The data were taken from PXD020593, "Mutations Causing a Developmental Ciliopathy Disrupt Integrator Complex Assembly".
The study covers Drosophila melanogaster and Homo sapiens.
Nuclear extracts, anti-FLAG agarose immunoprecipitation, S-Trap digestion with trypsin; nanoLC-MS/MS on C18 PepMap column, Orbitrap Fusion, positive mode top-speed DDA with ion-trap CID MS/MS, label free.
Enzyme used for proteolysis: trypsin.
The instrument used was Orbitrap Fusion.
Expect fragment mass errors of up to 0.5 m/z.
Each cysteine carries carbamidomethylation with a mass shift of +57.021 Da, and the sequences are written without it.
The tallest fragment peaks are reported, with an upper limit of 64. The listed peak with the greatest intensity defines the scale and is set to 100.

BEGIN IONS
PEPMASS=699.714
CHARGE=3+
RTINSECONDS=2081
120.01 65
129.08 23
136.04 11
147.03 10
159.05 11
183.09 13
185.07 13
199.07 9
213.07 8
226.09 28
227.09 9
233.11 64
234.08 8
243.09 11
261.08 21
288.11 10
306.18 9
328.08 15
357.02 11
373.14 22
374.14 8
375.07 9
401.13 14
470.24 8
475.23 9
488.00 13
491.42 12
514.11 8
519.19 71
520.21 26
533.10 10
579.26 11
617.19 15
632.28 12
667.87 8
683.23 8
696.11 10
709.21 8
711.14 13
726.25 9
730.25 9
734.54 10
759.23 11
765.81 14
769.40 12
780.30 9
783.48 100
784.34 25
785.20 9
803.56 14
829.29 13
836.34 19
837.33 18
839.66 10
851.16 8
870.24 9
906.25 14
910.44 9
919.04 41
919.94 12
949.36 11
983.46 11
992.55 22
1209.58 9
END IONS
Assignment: IFGTLPQMMEIGFIPFKK
ID confidence: 0.99
PTMs: none | Formula: C101H157N21O23S2 | Calculated mass: 2096.1203 Da | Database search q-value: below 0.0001 | Species: Drosophila melanogaster | Order taken from the database: G3-L5, P6-M8, M9-E10, G12-F13, P15-K17
Explained peaks:
783.48 → y13^2
519.19 → y4
120.01 → immonium F
233.11 → a2
919.04 → y16^2
520.21 → y4 M+1
992.55 → y17^2
261.08 → b2
836.34 → y7
401.13 → b4-H2O
632.28 → y5
243.09 → b2-H2O
949.36 → y8
147.03 → y1
1209.58 → y10
475.23 → y8^2
514.11 → b5-H2O